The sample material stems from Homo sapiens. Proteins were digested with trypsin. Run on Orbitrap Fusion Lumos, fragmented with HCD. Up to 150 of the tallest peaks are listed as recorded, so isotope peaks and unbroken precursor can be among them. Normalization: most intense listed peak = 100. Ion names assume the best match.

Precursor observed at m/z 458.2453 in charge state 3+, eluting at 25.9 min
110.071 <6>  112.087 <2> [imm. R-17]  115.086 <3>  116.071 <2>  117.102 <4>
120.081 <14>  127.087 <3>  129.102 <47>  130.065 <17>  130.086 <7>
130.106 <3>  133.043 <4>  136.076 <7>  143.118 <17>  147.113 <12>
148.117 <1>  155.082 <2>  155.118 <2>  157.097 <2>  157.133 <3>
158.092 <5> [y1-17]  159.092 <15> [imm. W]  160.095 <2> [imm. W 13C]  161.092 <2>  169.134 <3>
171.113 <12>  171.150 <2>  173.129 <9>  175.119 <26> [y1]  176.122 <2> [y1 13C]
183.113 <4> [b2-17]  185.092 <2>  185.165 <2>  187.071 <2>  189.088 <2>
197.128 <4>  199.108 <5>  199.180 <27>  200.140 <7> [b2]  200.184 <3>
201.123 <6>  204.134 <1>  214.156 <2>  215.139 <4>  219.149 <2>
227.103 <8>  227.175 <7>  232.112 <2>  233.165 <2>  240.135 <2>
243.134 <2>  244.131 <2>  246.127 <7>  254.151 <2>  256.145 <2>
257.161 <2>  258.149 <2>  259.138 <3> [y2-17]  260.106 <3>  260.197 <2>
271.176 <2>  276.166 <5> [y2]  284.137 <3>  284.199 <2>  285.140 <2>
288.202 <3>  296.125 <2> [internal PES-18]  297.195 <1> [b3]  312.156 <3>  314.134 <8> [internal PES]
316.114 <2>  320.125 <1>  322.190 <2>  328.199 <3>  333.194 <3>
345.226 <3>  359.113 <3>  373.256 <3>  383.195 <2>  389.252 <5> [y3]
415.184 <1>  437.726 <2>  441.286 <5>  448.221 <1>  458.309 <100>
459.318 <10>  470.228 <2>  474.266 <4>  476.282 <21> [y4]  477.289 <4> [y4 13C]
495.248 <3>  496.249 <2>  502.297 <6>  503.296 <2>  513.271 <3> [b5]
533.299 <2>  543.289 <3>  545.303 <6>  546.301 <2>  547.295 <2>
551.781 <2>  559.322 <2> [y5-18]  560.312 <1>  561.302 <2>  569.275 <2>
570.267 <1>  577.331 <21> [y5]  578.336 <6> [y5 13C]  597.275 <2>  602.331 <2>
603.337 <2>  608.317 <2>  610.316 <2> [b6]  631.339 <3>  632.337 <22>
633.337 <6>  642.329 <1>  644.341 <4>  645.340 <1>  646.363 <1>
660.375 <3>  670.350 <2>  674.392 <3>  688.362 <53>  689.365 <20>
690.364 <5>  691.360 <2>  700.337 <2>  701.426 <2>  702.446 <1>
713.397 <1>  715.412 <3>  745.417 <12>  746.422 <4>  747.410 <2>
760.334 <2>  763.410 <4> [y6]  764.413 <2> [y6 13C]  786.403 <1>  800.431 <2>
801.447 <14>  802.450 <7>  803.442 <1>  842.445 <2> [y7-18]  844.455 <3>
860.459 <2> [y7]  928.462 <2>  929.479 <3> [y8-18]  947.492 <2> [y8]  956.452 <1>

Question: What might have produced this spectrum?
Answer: AKPESPWTSLTR
Confidence: confident
Next best: none in contention
Probable co-eluting peptide: LLGEEVVR, 2+, precursor 457.77. Ions: b2 227.18, b3 284.20, y3 373.26, y4 502.30, y5 631.34, y6 688.36, y7 801.45